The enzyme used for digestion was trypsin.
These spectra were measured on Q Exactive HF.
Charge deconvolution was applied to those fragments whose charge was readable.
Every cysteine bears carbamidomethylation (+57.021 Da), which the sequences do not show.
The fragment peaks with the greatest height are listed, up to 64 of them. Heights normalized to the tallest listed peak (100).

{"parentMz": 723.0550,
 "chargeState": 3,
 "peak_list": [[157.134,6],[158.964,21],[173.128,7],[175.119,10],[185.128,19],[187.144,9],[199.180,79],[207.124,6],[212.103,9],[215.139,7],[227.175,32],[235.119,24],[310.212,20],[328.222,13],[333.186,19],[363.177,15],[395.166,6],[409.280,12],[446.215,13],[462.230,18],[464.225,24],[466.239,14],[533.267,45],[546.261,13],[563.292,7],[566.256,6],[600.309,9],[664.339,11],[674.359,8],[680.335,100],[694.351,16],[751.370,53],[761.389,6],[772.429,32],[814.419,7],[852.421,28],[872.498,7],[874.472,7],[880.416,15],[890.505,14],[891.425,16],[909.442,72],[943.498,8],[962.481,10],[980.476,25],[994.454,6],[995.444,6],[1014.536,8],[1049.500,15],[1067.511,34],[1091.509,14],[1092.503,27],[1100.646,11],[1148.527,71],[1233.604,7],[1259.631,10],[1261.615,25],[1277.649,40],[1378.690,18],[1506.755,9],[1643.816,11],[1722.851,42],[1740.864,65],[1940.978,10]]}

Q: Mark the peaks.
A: 175.12 y(1) +R; 333.19 y(3) +SA; 462.23 y(4) +E; 533.27 y(5) +A; 680.34 y(6) +F; 751.37 y(7) +A; 852.42 y(8) +T; 909.44 y(9) +G; 980.48 y(10) +A; 1067.51 y(11) +S; 1277.65 y(13) +PL; 1378.69 y(14) +T; 1506.76 y(15) +Q; 1643.82 y(16) +H; 1740.86 y(17) +P; 1940.98 y(19) +TV; 227.18 b(2) +II; 328.22 b(3) +T; 890.51 b(8); 1100.65 b(10) +PL; 891.43 y(9)-H2O; 446.22 y(9)-H2O^2; 1049.50 y(11)-H2O; 1259.63 y(13)-H2O; 1722.85 y(17)-H2O; 310.21 b(3)-H2O; 409.28 b(4)-H2O; 772.43 b(7)-NH3; 872.50 b(8)-H2O; 199.18 a(2); 187.14 internal-IT-CO; 207.12 internal-PH-CO; 215.14 internal-IT; 235.12 internal-PH; 363.18 internal-PHQ; 464.23 internal-PHQT; 674.36 internal-PHQTPL

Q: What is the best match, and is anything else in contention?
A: IITVPHQTPLSAGTAFAESAR - 99%

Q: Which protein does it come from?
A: Putative amino acid transporter (NVIE_026360, A0A060HP80), residues 523 to 543.

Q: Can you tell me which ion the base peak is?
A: The ion y(6) gives the peak at m/z 680.335; it corresponds to the last 6 residues (FAESAR), charge 1+.